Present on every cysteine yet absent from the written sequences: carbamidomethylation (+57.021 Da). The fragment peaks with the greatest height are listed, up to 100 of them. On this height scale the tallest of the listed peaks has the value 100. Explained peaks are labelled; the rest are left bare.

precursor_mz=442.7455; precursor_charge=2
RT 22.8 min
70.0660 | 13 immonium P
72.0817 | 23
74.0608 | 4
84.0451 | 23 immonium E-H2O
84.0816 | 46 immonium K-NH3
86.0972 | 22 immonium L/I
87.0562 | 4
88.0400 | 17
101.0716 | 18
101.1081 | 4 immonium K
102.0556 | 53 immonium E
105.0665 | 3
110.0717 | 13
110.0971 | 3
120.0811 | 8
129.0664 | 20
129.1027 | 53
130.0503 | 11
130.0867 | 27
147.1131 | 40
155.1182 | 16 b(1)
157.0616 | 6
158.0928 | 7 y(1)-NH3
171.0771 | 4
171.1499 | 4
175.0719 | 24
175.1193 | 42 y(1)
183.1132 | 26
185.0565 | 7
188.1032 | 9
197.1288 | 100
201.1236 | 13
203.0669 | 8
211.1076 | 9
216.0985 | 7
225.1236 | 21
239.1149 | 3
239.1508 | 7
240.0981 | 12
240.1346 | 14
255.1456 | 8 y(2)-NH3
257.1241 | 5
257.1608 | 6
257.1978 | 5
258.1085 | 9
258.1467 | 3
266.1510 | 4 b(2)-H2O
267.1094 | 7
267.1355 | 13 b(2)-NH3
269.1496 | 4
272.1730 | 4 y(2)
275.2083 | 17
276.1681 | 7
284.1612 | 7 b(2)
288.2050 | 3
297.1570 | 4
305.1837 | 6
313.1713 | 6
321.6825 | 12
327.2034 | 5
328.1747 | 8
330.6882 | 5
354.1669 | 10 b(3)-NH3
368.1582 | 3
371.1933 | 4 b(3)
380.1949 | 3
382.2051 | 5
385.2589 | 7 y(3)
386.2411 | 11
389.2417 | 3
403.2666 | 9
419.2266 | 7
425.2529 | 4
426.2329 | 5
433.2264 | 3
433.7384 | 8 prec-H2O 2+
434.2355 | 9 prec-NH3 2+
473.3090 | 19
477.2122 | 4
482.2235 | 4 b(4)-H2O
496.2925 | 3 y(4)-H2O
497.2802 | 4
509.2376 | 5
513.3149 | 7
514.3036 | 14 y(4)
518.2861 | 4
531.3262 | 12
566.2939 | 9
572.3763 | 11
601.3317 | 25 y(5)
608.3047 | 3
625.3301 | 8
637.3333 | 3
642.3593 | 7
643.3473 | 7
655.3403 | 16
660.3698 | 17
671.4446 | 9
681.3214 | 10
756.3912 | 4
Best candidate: (+26)-KESELPR
Posterior probability: 0.55
Also possible: something unlisted 0.45
Precursor neutral mass: 883.476 Da

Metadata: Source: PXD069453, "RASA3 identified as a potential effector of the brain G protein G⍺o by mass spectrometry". The sample comes from Mus musculus. The protein sample was treated with trypsin for digestion. Spectra from Q Exactive Plus.